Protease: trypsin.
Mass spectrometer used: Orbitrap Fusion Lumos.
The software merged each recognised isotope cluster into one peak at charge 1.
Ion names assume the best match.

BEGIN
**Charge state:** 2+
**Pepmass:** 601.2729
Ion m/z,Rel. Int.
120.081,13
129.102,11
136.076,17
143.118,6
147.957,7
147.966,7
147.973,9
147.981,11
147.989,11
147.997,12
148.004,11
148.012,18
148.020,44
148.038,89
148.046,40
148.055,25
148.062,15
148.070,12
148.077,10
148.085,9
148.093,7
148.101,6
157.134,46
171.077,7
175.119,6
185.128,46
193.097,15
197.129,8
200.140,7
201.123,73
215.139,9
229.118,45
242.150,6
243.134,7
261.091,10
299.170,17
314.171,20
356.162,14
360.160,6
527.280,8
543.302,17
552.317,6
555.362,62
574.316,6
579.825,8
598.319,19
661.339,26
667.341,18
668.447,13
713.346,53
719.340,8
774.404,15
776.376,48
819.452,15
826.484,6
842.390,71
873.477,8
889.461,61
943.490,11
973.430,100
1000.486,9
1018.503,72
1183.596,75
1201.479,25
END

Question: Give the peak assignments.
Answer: 185.128 is y1, 299.170 is y2, 527.280 is y4, 598.319 is y5, 713.346 is y6, 842.390 is y7, 973.430 is y8, 229.118 is b2, 360.160 is b3, 201.123 is a2

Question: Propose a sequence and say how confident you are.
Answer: DIMEDAIDNR(+10.01)
Posterior probability: 99%
Other candidates: -

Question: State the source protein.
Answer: Syntaxin-binding protein 3 (STXBP3, O00186), residues 480 to 489.

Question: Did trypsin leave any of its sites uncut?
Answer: No.

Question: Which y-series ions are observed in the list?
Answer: y1, y2, y4, y5, y6, y7 and y8.